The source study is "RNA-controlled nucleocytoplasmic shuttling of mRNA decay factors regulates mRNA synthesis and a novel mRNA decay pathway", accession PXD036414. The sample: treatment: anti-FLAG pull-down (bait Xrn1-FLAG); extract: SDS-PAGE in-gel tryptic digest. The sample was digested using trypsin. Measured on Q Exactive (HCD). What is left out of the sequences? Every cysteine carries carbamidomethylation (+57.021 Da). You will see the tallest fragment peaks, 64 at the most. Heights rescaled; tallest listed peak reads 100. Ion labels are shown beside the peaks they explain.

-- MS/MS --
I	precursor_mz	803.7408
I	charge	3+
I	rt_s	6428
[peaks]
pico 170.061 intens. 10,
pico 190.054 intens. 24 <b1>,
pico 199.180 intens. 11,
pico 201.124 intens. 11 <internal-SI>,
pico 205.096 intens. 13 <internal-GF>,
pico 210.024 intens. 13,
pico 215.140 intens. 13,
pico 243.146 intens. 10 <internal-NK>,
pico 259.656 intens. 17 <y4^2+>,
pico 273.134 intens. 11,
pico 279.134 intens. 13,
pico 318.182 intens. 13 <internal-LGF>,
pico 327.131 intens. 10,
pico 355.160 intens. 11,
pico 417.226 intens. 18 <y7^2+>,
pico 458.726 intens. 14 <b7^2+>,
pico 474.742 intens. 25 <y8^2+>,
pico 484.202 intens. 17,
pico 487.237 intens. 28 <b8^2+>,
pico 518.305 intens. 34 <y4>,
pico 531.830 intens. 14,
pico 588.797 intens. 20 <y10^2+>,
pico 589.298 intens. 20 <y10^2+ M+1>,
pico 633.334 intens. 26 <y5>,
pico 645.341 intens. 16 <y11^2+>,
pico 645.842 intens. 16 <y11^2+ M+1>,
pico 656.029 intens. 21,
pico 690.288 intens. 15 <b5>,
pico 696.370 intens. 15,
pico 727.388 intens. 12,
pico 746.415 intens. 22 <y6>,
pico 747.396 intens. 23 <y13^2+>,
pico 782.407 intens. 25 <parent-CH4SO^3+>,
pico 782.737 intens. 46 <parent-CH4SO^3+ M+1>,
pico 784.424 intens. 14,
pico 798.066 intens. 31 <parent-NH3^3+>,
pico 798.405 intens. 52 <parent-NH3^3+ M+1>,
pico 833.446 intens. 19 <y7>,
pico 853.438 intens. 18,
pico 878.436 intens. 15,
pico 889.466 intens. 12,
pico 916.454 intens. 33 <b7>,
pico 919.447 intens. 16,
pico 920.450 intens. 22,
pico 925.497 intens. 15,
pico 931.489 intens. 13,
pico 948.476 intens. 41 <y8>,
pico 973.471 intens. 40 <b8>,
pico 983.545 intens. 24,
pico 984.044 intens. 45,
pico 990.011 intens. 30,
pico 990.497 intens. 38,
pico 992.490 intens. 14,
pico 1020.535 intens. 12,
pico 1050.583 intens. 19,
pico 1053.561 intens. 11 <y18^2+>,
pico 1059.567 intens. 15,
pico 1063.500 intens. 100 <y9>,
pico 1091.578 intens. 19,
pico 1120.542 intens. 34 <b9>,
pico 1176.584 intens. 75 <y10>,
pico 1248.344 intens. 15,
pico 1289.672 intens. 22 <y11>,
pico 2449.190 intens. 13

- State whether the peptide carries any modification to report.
  Yes. On the peptide: acetylation on the N-terminus and oxidation on M1.

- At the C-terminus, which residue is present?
  Arginine, written R.

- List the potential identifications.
  (+42.01)-M(+15.99)NKEELLGFLLDDSIDSQKR (confidence 99%)

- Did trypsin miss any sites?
  The count is 2, after K3 and K19.

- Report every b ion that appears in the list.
  b1, b5, b7, b8 and b9.

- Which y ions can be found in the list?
  y4, y5, y6, y7, y8, y9, y10, y11, y13 and y18.